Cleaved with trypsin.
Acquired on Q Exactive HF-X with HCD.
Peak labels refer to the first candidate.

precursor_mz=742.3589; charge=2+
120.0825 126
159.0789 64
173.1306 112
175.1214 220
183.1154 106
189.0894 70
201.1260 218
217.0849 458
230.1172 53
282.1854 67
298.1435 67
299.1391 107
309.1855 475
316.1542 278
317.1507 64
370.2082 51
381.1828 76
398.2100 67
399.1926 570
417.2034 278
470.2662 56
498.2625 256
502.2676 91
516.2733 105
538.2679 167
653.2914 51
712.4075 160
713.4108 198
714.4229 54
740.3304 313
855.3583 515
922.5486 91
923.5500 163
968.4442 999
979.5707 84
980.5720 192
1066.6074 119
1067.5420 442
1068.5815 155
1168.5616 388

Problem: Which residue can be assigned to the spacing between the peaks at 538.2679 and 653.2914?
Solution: Peak-to-peak difference 115.0235; matches aspartate (D), residue mass 115.0269.

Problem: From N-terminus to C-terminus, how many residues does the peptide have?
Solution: The peptide has 13 residues.

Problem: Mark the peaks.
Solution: 175.12 = y1, 538.27 = y4, 653.29 = y5, 740.33 = y6, 855.36 = y7, 968.44 = y8, 1168.56 = y10, 217.08 = b2, 316.15 = b3, 417.20 = b4, 516.27 = b5, 298.14 = b3-H2O, 399.19 = b4-H2O, 498.26 = b5-H2O, 189.09 = a2, 173.13 = int. VT-CO, 183.12 = int. VT-H2O, 201.13 = int. VT, 120.08 = F immonium

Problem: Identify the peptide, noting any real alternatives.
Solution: TDVTVIDSDFTDR
ID confidence: confident, 99%
Likely also present: TGASVSGPIPLPTER/2 at m/z 741.41, with 159.08 = b2, 230.12 = b3, 317.15 = b4, 502.27 = y4, 712.41 = y6, 922.55 = y8, 979.57 = y9, 1066.61 = y10